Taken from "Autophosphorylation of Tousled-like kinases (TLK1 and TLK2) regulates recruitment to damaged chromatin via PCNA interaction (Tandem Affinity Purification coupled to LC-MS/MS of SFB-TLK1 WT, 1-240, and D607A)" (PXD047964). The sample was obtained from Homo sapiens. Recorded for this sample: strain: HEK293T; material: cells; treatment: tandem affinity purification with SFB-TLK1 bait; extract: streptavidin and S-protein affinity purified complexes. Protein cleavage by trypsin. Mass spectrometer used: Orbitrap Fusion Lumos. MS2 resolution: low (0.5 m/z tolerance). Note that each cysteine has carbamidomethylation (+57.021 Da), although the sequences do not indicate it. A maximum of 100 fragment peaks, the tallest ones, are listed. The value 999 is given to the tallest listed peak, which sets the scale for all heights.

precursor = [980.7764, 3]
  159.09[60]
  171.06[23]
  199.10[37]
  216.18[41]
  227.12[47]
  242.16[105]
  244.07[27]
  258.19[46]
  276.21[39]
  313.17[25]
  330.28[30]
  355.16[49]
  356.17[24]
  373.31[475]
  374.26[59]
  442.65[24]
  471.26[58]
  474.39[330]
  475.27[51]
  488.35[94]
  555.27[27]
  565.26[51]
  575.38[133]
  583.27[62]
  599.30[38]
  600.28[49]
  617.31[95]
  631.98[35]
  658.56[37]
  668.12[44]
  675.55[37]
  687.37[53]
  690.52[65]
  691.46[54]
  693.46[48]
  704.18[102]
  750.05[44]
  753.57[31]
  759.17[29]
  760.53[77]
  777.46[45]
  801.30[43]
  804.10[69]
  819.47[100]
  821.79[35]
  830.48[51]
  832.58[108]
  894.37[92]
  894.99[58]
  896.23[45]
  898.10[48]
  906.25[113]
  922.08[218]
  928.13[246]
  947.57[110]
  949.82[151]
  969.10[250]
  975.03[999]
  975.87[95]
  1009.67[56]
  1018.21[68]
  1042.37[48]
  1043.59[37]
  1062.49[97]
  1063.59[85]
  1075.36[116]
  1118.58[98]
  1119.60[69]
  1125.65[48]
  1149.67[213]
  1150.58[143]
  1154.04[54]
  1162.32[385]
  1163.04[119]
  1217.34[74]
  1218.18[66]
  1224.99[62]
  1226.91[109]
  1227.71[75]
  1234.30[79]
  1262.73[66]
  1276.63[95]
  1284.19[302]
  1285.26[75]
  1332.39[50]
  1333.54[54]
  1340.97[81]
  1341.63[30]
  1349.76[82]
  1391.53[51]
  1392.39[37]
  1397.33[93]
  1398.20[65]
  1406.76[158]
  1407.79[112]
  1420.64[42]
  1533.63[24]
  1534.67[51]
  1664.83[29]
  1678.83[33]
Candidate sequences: {"ASTNNESSNHSFGSLGSLSDKESETPEK via the M+1 peak": "confident"}
PTMs: none | Bond coverage: 24 of 27 | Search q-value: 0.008 | Species: Homo sapiens | Observed mass: 2939.307 Da (M+1 peak)
Matched peaks: 159.09 [b2] | 242.16 [b3-H2O] | 258.19 [y2-H2O] | 276.21 [y2] | 373.31 [y3] | 471.26 [b5-NH3] | 474.39 [y4] | 475.27 [y4 isotope] | 488.35 [b5] | 575.38 [y10++] | 599.30 [b6-H2O] | 600.28 [b6-NH3] | 617.31 [b6] | 631.98 [y11++] | 675.55 [y12++] | 687.37 [b7-NH3] | 690.52 [y6] | 704.18 [y13++ or b7] | 760.53 [y14++] | 804.10 [y15++] | 819.47 [y7] | 832.58 [y16++] | 894.37 [y25+++] | 906.25 [y17++] | 928.13 [y26+++] | 947.57 [y8] | 949.82 [y18++] | 1018.21 [y19++] | 1062.49 [y9] | 1075.36 [y20++] | 1118.58 [y21++] | 1125.65 [b22++] | 1149.67 [y10] | 1150.58 [y10 isotope] | 1162.32 [y22++] | 1226.91 [y23++] | 1262.73 [y11] | 1276.63 [b12] | 1333.54 [b13] | 1340.97 [y25++] | 1349.76 [y12] | 1397.33 [b27++] | 1406.76 [y13] | 1407.79 [y13 isotope] | 1420.64 [b14]